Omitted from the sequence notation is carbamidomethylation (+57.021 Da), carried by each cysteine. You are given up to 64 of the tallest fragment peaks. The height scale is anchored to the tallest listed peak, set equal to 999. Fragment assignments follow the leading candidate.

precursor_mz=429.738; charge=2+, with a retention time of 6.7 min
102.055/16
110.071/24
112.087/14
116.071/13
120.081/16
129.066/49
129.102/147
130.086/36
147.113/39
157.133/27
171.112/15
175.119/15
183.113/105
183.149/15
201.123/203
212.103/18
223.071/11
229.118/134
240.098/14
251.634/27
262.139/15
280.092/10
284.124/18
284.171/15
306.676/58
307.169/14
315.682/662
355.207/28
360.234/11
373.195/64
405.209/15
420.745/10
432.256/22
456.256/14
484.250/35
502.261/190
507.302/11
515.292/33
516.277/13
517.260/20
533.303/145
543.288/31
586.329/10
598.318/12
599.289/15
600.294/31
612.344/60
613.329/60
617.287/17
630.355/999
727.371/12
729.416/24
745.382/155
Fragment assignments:
147.113,y1 +K
432.256,y3 +RE
533.303,y4 +T
630.355,y5 +P
315.682,y5 2+
745.382,y6 +D
373.195,y6 2+
229.118,b2 +ID
129.102,y1-H2O
130.086,y1-NH3
515.292,y4-H2O
516.277,y4-NH3
612.344,y5-H2O
613.329,y5-NH3
306.676,y5-H2O 2+
307.169,y5-NH3 2+
727.371,y6-H2O
201.123,a2
355.207,PTR internal
484.250,PTRE internal
102.055,E immonium
112.087,R-NH3 immonium
Ranking: {"IDPTREK": "secure"}
Modified residues: none
Monoisotopic mass: 857.4607 Da
Intensity explained: 78%
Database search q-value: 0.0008
Protein match: Cytochrome c oxidase assembly factor 3 homolog, mitochondrial (COA3, Q9Y2R0)
Species: Homo sapiens
Order not fixed by the main ion series: R5-E6

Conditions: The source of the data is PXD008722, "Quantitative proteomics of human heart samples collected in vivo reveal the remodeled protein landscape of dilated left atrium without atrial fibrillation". This one is from Homo sapiens. Conditions of this sample: material: right atrium biopsy; clinical group: mitral valve regurgitation; fraction: 3. Proteins were proteolysed with trypsin. Instrument: Q Exactive (fragmentation by HCD).